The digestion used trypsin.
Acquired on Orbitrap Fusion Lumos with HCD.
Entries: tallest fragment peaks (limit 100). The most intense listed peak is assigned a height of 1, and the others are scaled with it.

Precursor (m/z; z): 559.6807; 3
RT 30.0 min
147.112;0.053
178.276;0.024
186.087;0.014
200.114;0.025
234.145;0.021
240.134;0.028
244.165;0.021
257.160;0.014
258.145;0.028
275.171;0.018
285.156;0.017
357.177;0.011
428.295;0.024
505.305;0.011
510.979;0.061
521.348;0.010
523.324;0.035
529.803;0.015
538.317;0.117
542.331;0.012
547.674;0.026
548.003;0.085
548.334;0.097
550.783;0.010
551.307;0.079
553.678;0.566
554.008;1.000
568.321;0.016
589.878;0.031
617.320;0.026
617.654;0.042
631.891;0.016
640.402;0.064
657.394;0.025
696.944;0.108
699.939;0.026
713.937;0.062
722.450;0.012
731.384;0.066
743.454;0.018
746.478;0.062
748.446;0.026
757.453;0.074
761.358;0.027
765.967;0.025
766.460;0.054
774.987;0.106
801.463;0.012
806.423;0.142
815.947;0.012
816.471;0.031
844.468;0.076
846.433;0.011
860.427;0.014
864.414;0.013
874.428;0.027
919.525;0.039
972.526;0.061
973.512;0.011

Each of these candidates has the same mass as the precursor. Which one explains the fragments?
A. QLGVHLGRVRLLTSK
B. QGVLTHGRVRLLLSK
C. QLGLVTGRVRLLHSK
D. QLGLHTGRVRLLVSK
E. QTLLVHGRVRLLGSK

QGVLTHGRVRLLLSK, labeled B. b and y ions matched in the spectrum: 6 for A, 12 for B, 5 for C, 5 for D and 5 for E.

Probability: 99%
Matched peaks:
147.112,y1
234.145,y2
521.348,y9++
589.878,y10++
640.402,y11++
696.944,y12++
746.478,y13++
774.987,y14++
186.087,b2
285.156,b3
722.450,b13++
765.967,b14++
631.891,y11-NH3++
657.394,b12-NH3++
713.937,b13-NH3++
757.453,b14-NH3++
257.160,a3
553.678,precursor-H2O+++
554.008,precursor-NH3+++